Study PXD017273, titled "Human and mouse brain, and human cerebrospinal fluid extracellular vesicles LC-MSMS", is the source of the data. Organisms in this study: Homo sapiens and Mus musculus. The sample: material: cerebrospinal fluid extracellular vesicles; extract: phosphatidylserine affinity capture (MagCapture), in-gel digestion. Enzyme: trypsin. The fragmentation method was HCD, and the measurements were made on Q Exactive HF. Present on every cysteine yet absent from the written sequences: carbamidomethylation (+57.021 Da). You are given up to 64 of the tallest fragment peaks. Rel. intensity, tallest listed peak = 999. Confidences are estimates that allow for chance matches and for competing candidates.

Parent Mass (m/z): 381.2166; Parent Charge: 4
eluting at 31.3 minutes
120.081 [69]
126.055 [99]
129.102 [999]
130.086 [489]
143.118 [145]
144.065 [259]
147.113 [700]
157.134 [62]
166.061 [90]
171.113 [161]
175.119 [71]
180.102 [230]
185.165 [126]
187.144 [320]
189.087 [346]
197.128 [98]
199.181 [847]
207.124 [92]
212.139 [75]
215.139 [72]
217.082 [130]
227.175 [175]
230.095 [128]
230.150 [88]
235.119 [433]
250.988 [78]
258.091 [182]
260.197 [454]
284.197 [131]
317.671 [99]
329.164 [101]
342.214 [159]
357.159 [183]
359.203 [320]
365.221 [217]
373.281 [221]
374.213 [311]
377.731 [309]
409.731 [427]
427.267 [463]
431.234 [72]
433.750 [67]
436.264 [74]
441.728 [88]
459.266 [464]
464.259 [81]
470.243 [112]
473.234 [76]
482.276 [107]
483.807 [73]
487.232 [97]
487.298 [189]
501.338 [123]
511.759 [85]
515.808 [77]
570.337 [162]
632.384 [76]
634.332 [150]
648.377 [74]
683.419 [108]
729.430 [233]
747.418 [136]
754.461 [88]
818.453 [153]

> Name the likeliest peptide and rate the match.
DTLTKPHPCVLLK
Conf.: very strong, 99%

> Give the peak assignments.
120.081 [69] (n/a)
126.055 [99] (n/a)
129.102 [999] (y1-H2O)
130.086 [489] (y1-NH3)
143.118 [145] (n/a)
144.065 [259] (n/a)
147.113 [700] (y1)
157.134 [62] (n/a)
166.061 [90] (n/a)
171.113 [161] (n/a)
175.119 [71] (n/a)
180.102 [230] (n/a)
185.165 [126] (n/a)
187.144 [320] (y3^2)
189.087 [346] (a2)
197.128 [98] (n/a)
199.181 [847] (n/a)
207.124 [92] (n/a)
212.139 [75] (n/a)
215.139 [72] (n/a)
217.082 [130] (b2)
227.175 [175] (n/a)
230.095 [128] (n/a)
230.150 [88] (n/a)
235.119 [433] (n/a)
250.988 [78] (n/a)
258.091 [182] (n/a)
260.197 [454] (y2)
284.197 [131] (n/a)
317.671 [99] (n/a)
329.164 [101] (n/a)
342.214 [159] (n/a)
357.159 [183] (internal PCV)
359.203 [320] (n/a)
365.221 [217] (y6^2)
373.281 [221] (y3)
374.213 [311] (n/a)
377.731 [309] (n/a)
409.731 [427] (n/a)
427.267 [463] (n/a)
431.234 [72] (n/a)
433.750 [67] (y7^2)
436.264 [74] (n/a)
441.728 [88] (n/a)
459.266 [464] (n/a)
464.259 [81] (internal TKPH)
470.243 [112] (internal PCVL)
473.234 [76] (n/a)
482.276 [107] (y8^2)
483.807 [73] (n/a)
487.232 [97] (n/a)
487.298 [189] (n/a)
501.338 [123] (n/a)
511.759 [85] (n/a)
515.808 [77] (n/a)
570.337 [162] (n/a)
632.384 [76] (y5)
634.332 [150] (n/a)
648.377 [74] (n/a)
683.419 [108] (n/a)
729.430 [233] (y6)
747.418 [136] (n/a)
754.461 [88] (n/a)
818.453 [153] (n/a)
Looks chimeric with: LIVALM(+15.99)KPSR (3+, m/z 381.90): 175.12 [y1], 227.18 [b2], 359.20 [y3], 487.30 [y4], 634.33 [y5], 747.42 [y6], 818.45 [y7]